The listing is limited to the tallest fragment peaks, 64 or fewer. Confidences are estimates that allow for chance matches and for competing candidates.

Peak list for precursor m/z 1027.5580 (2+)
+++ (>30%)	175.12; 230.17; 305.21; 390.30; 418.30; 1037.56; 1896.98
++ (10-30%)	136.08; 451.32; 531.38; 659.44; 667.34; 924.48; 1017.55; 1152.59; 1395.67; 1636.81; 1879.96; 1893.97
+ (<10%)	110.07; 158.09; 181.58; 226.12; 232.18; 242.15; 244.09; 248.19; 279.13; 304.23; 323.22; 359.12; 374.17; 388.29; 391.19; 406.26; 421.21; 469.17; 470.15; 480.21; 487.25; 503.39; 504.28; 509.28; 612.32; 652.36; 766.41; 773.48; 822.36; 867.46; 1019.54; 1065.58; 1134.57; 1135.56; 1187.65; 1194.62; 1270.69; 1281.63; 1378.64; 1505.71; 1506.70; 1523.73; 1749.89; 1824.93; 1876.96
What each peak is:
ion	m/z
y1 +R	175.12
y3 +SE	391.19
y4 +L	504.28
y5 +Y	667.34
y6 +V	766.41
y7 +T	867.46
y8 +G	924.48
y9 +L	1037.56
y10 +D	1152.59
y11 +E	1281.63
y12 +N	1395.67
y13 +Q	1523.73
y14 +L	1636.81
b1 +[TMTpro]-L	418.30
b2 +L	531.38
b3 +Q	659.44
b4 +N	773.48
b6 +ED	1017.55
b8 +LG	1187.65
y1-NH3	158.09
y3-NH3	374.17
y4-NH3	487.25
y9-H2O	1019.54
y10-H2O	1134.57
y10-NH3	1135.56
y12-NH3	1378.64
y13-H2O	1505.71
y13-NH3	1506.70
b9-H2O	1270.69
a1	390.30
a2	503.39
internal LQ	242.15
internal NE	244.09
internal NED	359.12
internal GTVY	421.21
Y immonium	136.08
tag ion	305.21
Best match: [TMTpro]-LLQNEDLGTVYLSER, probability 0.99
Formula: C84[13C]7H149N21[15N]2O30
Monoisotopic mass: 2053.1016 Da
Precursor error: -0.1 ppm
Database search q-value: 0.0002
Protein match: Pre-rRNA-processing protein TSR1 homolog (Tsr1, Q5SWD9)
Measured neutral mass: 2053.101 Da
Stretches of unproven order: S13-E14

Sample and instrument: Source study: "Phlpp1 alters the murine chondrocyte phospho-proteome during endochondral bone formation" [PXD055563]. The sample analysed here came from Mus musculus. Proteins were proteolysed with trypsin. Source instrument: Orbitrap Fusion Lumos.